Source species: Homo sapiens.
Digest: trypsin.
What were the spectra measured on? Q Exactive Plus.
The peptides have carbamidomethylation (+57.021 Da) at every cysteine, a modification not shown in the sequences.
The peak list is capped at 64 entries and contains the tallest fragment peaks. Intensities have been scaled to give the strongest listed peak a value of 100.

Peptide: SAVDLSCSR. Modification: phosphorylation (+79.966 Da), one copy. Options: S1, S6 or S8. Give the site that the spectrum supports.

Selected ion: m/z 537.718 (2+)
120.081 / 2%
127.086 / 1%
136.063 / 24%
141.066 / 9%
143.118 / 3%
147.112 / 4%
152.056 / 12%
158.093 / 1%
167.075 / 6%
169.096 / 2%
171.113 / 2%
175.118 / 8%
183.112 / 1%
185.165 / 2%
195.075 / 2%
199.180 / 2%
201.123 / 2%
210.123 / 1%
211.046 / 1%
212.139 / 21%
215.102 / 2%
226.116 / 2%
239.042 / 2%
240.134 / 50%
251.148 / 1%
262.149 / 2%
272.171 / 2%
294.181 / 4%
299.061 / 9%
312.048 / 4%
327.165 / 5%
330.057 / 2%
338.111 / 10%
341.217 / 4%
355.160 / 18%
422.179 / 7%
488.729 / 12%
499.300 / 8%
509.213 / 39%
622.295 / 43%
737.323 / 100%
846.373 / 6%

The location is S1: S[Phospho]AVDLSCSR. The observation of y4 at 509.213, y5 at 622.295 and y6 at 737.323 is consistent with S1 and inconsistent with S6. The site that agrees with y4 at 509.213, y5 at 622.295 and y6 at 737.323 is S1 and not S8.

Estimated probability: 99%
Peak labels: 141.066: b2-98, 143.118: int(AV-28), 158.093: y1-17, 171.113: int(AV), 175.118: y1, 183.112: int(LS-18), 201.123: int(LS), 211.046: a2, 215.102: int(VD), 239.042: b2, 240.134: b3-98, 262.149: y2, 338.111: b3, 355.160: b4-98, 422.179: y3, 488.729: p-98(2+), 509.213: y4, 622.295: y5, 737.323: y6